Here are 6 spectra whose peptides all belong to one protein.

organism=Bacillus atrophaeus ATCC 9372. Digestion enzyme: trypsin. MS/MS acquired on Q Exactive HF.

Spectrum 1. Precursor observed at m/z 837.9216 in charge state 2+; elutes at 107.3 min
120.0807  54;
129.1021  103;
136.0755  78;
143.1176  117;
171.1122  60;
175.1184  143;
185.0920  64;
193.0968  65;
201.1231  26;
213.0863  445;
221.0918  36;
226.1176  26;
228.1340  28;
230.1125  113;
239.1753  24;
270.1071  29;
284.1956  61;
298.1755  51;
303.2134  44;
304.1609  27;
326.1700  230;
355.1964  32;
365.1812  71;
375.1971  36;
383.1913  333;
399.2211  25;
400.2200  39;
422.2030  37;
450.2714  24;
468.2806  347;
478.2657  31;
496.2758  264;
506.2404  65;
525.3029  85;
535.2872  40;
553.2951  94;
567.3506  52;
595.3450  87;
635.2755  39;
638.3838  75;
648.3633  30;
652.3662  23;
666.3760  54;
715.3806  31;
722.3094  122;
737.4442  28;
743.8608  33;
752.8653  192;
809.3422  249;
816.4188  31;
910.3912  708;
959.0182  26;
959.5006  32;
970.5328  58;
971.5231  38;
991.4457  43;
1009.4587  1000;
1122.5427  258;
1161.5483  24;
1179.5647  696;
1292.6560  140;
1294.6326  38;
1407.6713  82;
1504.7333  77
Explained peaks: y9 1009.4587 | y8 910.3912 | y11 1179.5647 | int. PD 213.0863 | a5 468.2806 | b4 383.1913 | b5 496.2758 | y10 1122.5427 | y7 809.3422 | int. LPD 326.1700 | y14²⁺ 752.8653 | y1 175.1184 | y12 1292.6560 | y6 722.3094 | a2 143.1176 | b6 553.2951 | int. PDLGIV 595.3450 | a6 525.3029 | y13 1407.6713 | y14 1504.7333 | a7 638.3838 | b4-H2O 365.1812 | y4 506.2404 | int. PD-CO 185.0920 | int. LGI 284.1956 | b2 171.1122 | b7 666.3760 | y9-H2O 991.4457 | b6-H2O 535.2872 | y5 635.2755 | y3 375.1971 | y14-H2O²⁺ 743.8608 | a4 355.1964 | b5-H2O 478.2657 | b7-H2O 648.3633 | y2 304.1609 | int. VT 201.1231 | int. DLGI 399.2211 | y11-H2O 1161.5483
Leading candidate: GLPDLGIVTSSEMAER, 0.99

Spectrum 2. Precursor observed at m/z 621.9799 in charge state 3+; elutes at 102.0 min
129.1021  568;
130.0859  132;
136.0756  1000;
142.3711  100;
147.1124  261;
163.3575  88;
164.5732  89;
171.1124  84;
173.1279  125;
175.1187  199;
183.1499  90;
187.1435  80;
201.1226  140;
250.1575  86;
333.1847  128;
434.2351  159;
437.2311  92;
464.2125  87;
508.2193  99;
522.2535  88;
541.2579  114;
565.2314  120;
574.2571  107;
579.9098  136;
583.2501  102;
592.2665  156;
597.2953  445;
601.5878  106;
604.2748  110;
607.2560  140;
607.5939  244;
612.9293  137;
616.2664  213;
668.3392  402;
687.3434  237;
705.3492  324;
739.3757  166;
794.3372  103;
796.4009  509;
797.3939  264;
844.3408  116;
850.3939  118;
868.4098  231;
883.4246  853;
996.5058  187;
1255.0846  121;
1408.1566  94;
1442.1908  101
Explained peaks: Y immonium 136.0756 | y9 883.4246 | y8 796.4009 | y5 597.2953 | y6 668.3392 | b7 705.3492 | b7-H2O 687.3434 | b8 868.4098 | y1 175.1187 | y10 996.5058 | y7 739.3757 | y4 434.2351 | b6 592.2665 | int. LS 201.1226 | y3 333.1847 | int. LS-CO 173.1279 | b8-H2O 850.3939 | b6-H2O 574.2571
Leading candidate: QTGFSAIYLSGAAYTASR, 0.99

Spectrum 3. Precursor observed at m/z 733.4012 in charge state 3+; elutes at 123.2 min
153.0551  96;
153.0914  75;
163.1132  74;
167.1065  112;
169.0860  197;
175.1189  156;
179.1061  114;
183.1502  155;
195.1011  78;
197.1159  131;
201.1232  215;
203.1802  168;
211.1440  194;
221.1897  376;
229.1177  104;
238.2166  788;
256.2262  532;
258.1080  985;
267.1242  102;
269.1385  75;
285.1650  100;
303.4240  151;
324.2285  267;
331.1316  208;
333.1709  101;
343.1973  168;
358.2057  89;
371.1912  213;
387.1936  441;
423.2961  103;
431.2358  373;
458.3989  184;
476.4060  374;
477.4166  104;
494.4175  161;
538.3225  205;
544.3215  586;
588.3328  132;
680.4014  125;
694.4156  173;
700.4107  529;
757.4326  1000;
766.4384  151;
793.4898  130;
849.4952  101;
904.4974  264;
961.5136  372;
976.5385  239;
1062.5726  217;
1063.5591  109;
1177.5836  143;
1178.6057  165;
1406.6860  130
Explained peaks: y8 757.4326 | b3 258.1080 | y5 544.3215 | y7 700.4107 | y4 431.2358 | y10 961.5136 | int. LPL 324.2285 | y9 904.4974 | y11 1062.5726 | int. DL-CO 201.1232 | b4 371.1912 | int. PLLVD 538.3225 | int. LP 211.1440 | b7 694.4156 | a4 343.1973 | y1 175.1189 | int. LP-CO 183.1502 | y12 1177.5836 | b8 793.4898 | int. DL 229.1177 | int. PLLV 423.2961
Leading candidate: AADLPLLVDIDTGFGGVLNAAR, 0.99

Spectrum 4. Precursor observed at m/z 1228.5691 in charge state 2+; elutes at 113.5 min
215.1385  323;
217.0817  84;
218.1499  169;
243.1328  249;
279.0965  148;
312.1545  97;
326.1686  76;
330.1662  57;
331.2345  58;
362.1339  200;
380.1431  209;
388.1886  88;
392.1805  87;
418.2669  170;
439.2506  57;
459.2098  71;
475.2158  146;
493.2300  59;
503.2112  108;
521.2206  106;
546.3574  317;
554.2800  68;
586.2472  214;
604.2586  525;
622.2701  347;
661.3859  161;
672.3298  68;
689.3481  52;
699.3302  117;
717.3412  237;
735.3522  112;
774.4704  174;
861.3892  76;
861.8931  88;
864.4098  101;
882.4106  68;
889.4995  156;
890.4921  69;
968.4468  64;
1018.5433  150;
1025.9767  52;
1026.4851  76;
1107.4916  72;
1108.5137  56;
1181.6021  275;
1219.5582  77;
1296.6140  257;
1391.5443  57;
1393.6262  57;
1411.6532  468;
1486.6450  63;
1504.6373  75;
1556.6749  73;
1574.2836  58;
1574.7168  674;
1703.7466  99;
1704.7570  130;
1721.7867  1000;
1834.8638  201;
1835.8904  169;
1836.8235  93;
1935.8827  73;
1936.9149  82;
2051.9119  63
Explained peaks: y14 1721.7867 | y13 1574.7168 | b5-H2O 604.2586 | y12 1411.6532 | b5 622.2701 | a2 215.1385 | y5 546.3574 | y10 1181.6021 | y11 1296.6140 | b2 243.1328 | b6-H2O 717.3412 | int. YDT 380.1431 | y15 1834.8638 | int. YDT-H2O 362.1339 | y7 774.4704 | y4 418.2669 | y2 218.1499 | y6 661.3859 | y8 889.4995 | y9 1018.5433 | int. YD 279.0965 | y14-NH3 1704.7570 | b6 735.3522 | b4-H2O 503.2112 | b4 521.2206 | b7-H2O 864.4098 | y14-H2O 1703.7466 | int. DTI-H2O 312.1545 | b3-H2O 388.1886 | y14²⁺ isotope 861.8931 | int. LYD 392.1805 | int. DT 217.0817 | p-H2O²⁺ 1219.5582 | y17²⁺ isotope 1026.4851 | y14²⁺ 861.3892 | y18²⁺ 1107.4916 | b7 882.4106 | y16²⁺ 968.4468 | a4 493.2300 | y3 331.2345 | y12-H2O 1393.6262 | int. DTI 330.1662 | y17²⁺ 1025.9767
Leading candidate: ELYDTIFYDDYEDLDKSIAK, 0.99

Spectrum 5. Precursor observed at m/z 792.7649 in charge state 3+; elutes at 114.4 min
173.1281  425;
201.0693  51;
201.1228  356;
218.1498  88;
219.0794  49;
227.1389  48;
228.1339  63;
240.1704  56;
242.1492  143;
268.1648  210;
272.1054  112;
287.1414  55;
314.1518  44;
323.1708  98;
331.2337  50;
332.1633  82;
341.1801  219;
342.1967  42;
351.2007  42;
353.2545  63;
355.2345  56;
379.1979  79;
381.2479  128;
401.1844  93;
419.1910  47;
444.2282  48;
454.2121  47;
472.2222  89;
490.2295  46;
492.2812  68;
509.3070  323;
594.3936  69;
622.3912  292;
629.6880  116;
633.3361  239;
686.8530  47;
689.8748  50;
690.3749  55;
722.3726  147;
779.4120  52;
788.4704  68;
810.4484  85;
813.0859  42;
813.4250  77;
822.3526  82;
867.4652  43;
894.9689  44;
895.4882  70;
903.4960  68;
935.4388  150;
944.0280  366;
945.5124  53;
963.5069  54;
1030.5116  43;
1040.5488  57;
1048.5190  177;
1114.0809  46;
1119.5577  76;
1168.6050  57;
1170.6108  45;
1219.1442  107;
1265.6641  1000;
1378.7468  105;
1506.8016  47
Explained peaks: y13 1265.6641 | a2 173.1281 | y19²⁺ 944.0280 | b2 201.1228 | int. PGILQ 509.3070 | int. PGILQI 622.3912 | y13²⁺ 633.3361 | int. PGI 268.1648 | int. LQ 242.1492 | int. PGIL 381.2479 | y14 1378.7468 | b4-H2O 401.1844 | b5-H2O 472.2222 | y2 218.1498 | y16²⁺ 810.4484 | b3 332.1633 | y8 788.4704 | y9 903.4960 | y12 1168.6050 | y10 1040.5488 | int. ILQ 355.2345 | y14²⁺ isotope 690.3749 | int. MS-H2O 201.0693 | y14²⁺ 689.8748 | y3 331.2337 | int. MS 219.0794 | y15 1506.8016 | b4 419.1910 | b5 490.2295 | b3-H2O 314.1518
Leading candidate: SLMSAPGILQIPGAHDAMAALIAK, 0.99

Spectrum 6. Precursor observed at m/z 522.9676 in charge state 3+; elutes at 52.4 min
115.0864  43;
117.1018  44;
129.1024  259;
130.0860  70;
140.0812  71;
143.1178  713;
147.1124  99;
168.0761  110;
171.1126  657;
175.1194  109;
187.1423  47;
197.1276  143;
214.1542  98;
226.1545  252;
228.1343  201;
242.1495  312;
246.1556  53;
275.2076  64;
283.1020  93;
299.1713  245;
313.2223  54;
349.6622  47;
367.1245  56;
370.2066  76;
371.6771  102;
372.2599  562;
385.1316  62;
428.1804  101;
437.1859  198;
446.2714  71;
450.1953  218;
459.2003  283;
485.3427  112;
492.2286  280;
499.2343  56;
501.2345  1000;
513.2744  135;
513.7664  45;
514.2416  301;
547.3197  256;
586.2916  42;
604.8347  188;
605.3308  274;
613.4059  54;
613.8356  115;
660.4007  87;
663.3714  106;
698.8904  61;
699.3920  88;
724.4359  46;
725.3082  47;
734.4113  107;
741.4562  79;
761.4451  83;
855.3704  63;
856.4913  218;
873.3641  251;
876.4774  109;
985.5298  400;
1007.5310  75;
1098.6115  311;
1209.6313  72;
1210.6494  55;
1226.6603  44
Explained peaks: a2 143.1178 | b2 171.1126 | y3 372.2599 | y8 985.5298 | b3 242.1495 | y9 1098.6115 | y10-NH3²⁺ 605.3308 | y1-H2O 129.1024 | int. PK 226.1545 | int. AVQ 299.1713 | y7 856.4913 | int. VQ 228.1343 | y10-H2O²⁺ 604.8347 | y10²⁺ 613.8356 | y4 485.3427 | y13²⁺ 734.4113 | y11²⁺ 663.3714 | y1 147.1124 | a3 214.1542 | y12²⁺ isotope 699.3920 | y6 741.4562 | int. QQL 370.2066 | y1-NH3 130.0860 | y2 275.2076 | y12²⁺ 698.8904 | y5 613.4059 | y6-NH3 724.4359 | y10 1226.6603
Leading candidate: VAAVQIEDQQLPKK, 0.99

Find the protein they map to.
Methylisocitrate lyase (BATR1942_10365, A0ABM5LYM6).

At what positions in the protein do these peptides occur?
SLMSAPGILQIPGAHDAMAALIAK (20-43), QTGFSAIYLSGAAYTASR (44-61), GLPDLGIVTSSEMAER (62-77), AADLPLLVDIDTGFGGVLNAAR (84-105), VAAVQIEDQQLPKK (115-128), ELYDTIFYDDYEDLDKSIAK (276-295).

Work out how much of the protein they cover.
38% of the sequence (114 out of 301 residues).